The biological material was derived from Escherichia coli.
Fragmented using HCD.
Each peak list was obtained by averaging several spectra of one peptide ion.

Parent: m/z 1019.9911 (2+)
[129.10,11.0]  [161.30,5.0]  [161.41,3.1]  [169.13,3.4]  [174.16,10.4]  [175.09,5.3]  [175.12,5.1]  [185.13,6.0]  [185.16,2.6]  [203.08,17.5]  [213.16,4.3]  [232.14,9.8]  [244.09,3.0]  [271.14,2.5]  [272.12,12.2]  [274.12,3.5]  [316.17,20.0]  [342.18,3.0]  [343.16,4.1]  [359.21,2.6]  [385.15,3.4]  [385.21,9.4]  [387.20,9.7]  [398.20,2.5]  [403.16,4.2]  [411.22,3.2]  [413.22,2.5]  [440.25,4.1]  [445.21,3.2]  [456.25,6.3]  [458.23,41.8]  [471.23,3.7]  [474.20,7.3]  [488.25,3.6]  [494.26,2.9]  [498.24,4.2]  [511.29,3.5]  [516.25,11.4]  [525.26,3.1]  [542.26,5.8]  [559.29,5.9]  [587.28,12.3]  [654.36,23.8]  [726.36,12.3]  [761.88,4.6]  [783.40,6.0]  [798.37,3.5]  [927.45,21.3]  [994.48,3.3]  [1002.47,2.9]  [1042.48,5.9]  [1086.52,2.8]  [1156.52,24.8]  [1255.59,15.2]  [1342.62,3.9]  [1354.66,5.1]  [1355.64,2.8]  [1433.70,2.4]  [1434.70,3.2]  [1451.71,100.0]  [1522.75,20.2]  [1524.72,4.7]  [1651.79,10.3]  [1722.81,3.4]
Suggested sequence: AMLAEAPVVN[Deamidated]DGSEPVPEGR
Estimated probability: 0.99
Theoretical neutral mass: 2037.9677 Da; Matched intensity: 42%; Cleavages seen: 13 of 19
Explained peaks:
- 175.09: a2
- 175.12: y1
- 203.08: b2
- 232.14: y2
- 272.12: int. AEA
- 316.17: b3
- 359.21: a4
- 385.21: int. LAEA
- 387.20: b4
- 411.22: int. PVVN[Deamidated]
- 445.21: int. MLAE
- 458.23: y4
- 488.25: a5
- 498.24: b5-H2O
- 516.25: b5
- 559.29: a6
- 587.28: b6
- 654.36: y6
- 783.40: b8
- 927.45: y9
- 1042.48: y10
- 1355.64: y13